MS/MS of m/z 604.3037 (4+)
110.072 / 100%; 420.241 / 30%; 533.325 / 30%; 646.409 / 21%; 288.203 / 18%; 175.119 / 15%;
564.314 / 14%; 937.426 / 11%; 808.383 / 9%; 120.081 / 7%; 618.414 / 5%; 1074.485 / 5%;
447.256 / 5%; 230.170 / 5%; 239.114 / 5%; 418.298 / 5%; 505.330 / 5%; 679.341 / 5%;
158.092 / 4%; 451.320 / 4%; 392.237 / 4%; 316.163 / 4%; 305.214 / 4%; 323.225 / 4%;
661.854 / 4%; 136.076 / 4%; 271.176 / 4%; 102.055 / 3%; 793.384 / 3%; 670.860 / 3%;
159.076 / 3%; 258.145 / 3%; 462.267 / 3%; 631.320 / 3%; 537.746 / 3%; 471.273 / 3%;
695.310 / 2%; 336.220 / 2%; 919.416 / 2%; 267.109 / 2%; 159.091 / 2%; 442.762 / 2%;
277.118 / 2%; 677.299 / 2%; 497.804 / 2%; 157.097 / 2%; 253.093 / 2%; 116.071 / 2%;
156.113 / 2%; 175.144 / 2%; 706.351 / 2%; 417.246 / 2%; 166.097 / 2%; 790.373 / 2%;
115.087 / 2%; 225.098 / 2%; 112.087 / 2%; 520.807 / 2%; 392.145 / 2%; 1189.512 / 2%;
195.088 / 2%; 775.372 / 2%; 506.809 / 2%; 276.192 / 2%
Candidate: [+304.2071]-DLIHTGVANDHEEDFELR (near certain, 99%)
Monoisotopic mass: 2413.1835 Da | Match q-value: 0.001 | Source protein: Transportin-3 (TNPO3, Q9Y5L0) | Organism: Homo sapiens | Measured neutral mass: 2413.186 Da | Order not fixed by the main ion series: A8-N9
Peak assignments:
- immonium E, 102.055
- immonium H, 110.072
- immonium R-NH3, 112.087
- immonium F, 120.081
- int. GV, 157.097
- y1-NH3+, 158.092
- int. TG, 159.076
- y1+, 175.119
- int. DH-CO, 225.098
- int. HT, 239.114
- int. DH, 253.093
- int. TGV, 258.145
- int. HE, 267.109
- y2-NH3+, 271.176
- int. FE, 277.118
- y2+, 288.203
- whole tag, 305.214
- int. EDF, 392.145
- b4++, 392.237
- y3+, 417.246
- b1+, 420.241
- b5++, 442.762
- b6-H2O++, 462.267
- b6++, 471.273
- a2+, 505.330
- b7++, 520.807
- b2+, 533.325
- y8++, 537.746
- y4+, 564.314
- a3+, 618.414
- b3+, 646.409
- b10-H2O++, 661.854
- b10++, 670.860
- y5+, 679.341
- y6-H2O+, 790.373
- y6+, 808.383
- y7-H2O+, 919.416
- y7+, 937.426
- y8+, 1074.485
- y9+, 1189.512

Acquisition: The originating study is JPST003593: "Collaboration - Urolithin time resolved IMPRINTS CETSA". Sample from Homo sapiens. Recorded for this sample: strain: HEK293; material: cells; fraction: 2. Proteins were cut into peptides with trypsin. MS instrument: Q Exactive | fragmentation: HCD.